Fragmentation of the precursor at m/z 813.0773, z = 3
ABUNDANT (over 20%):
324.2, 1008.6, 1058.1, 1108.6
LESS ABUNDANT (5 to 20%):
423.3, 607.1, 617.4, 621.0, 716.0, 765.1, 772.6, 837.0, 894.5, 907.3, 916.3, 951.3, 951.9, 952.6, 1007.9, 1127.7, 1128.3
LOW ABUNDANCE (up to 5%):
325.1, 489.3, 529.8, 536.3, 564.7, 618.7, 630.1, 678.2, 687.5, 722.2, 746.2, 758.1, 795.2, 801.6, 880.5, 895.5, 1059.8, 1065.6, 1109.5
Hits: {"[+229.1629]-GAMQPSADASLDGLESAALVTGF": "confident, 99%"}
PTMs: a TMT 6/10/11-plex tag on the N-terminus
Formula: C102[13C]4H170N25[15N]O37S
Precursor mass error: +2.3 ppm
Share of listed intensity explained: 39%
Backbone bonds with an ion: 13 of 22
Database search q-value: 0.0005
Protein match: Narbonolide/10-deoxymethynolide synthase PikA1 (PAPYR_8948, A0ABQ8U9J5)
Location: 13044-13066
Organism: Paratrimastix pyriformis
Measured neutral mass: 2436.210 Da
Annotation: 324.2 -> y(3) | 423.3 -> y(4) | 489.3 -> b(3) | 536.3 -> y(5) | 617.4 -> b(4) | 621.0 -> b(11)-18^2 | 630.1 -> b(11)^2 | 687.5 -> b(12)^2 | 716.0 -> b(13)^2 | 772.6 -> b(14)^2 | 801.6 -> b(6) | 837.0 -> b(15)^2 | 880.5 -> b(16)^2 | 894.5 -> y(9) | 916.3 -> b(17)^2 | 951.9 -> b(18)^2 | 1007.9 -> b(19)^2 or y(10)

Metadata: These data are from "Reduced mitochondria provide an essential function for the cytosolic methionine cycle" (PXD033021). Source organism: Paratrimastix pyriformis. The digest was prepared with trypsin. Acquisition details: instrument Orbitrap Fusion, fragmentation CID. MS2 resolution: low (0.5 m/z tolerance).